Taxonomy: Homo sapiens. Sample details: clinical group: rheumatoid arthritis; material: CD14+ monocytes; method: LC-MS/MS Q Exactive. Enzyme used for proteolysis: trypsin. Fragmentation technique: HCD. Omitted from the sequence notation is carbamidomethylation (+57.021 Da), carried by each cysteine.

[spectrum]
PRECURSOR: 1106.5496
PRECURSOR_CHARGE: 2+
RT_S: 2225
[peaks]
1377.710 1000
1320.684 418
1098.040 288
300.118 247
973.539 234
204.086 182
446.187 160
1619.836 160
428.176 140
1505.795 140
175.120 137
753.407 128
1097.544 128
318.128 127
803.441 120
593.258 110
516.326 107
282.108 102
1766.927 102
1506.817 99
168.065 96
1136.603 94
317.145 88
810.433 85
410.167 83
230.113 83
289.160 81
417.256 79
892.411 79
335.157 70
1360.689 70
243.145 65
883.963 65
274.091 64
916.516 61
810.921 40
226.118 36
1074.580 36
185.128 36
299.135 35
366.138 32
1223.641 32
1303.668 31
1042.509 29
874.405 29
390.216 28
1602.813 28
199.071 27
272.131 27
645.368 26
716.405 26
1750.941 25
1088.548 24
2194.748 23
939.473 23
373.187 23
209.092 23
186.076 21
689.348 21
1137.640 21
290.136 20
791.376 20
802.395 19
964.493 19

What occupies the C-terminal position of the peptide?
It is arginine (R).

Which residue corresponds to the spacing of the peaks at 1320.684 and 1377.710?
The step is 57.026; glycine (G) has residue mass 57.021 and matches it.

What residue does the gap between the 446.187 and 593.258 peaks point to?
Difference 147.071, in line with phenylalanine (F) (residue mass 147.068).

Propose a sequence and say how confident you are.
1. [+42.0106]-SSTQFNKGPSYGLSAEVKNR | 99%

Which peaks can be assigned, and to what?
175.120 -> y1 | 199.071 -> b2-H2O | 230.113 -> int TQ | 243.145 -> int NK | 272.131 -> y2-NH3 | 289.160 -> y2 | 290.136 -> a3 | 299.135 -> int STQ-H2O | 300.118 -> b3-H2O | 317.145 -> int STQ | 318.128 -> b3 | 390.216 -> int FNK | 417.256 -> y3 | 428.176 -> b4-H2O | 446.187 -> b4 | 516.326 -> y4 | 593.258 -> b5 | 645.368 -> y5 | 689.348 -> y13 2+ | 716.405 -> y6 | 753.407 -> y14 2+ | 803.441 -> y7 | 810.433 -> y15 2+ | 874.405 -> b8-H2O | 883.963 -> y16 2+ | 892.411 -> b8 | 916.516 -> y8 | 939.473 -> y17-NH3 2+ | 973.539 -> y9 | 1097.544 -> prec-H2O 2+ | 1098.040 -> prec-NH3 2+ | 1136.603 -> y10 | 1223.641 -> y11 | 1303.668 -> y12-NH3 | 1320.684 -> y12 | 1360.689 -> y13-NH3 | 1377.710 -> y13 | 1505.795 -> y14 | 1602.813 -> y15-NH3 | 1619.836 -> y15 | 1766.927 -> y16

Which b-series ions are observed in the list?
b3, b4, b5 and b8.